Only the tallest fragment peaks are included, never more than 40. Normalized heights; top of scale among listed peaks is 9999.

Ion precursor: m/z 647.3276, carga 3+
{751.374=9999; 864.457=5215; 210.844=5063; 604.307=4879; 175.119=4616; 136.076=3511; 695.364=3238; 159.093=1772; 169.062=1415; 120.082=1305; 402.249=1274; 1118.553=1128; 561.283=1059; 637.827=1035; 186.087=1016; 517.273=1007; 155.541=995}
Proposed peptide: GQTYTPPTMVLFSDQVR (confident, 99%)
PTMs: none; Monoisotopic mass: 1938.9509 Da; Error: +5.2 ppm; Intensity explained: 79%; Backbone bonds with an ion: 8 of 16; Protein match: Flagellar biosynthesis protein FlgM (BruAb1_1479, Q57C27); Neutral mass: 1938.961 Da
Assignments:
175.119,y1
402.249,y3
517.273,y4
604.307,y5
751.374,y6
864.457,y7
695.364,y12^2
186.087,b2
637.827,y11-H2O^2
169.062,b2-NH3
120.082,imm. F
136.076,imm. Y

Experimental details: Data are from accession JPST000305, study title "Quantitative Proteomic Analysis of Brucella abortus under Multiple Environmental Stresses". The sample was taken from Brucella abortus. Cells were washed, sonicated in lysis buffer, then proteins were reduced, alkylated and trypsin-digested in solution. Nano-LC C18, 195 min gradient, Q Exactive HF, data-dependent top-15 HCD, label-free quantification with Proteome Discoverer/SEQUEST. Recorded for this sample: strain: 104-M; material: cells. Proteins were subjected to digestion with trypsin.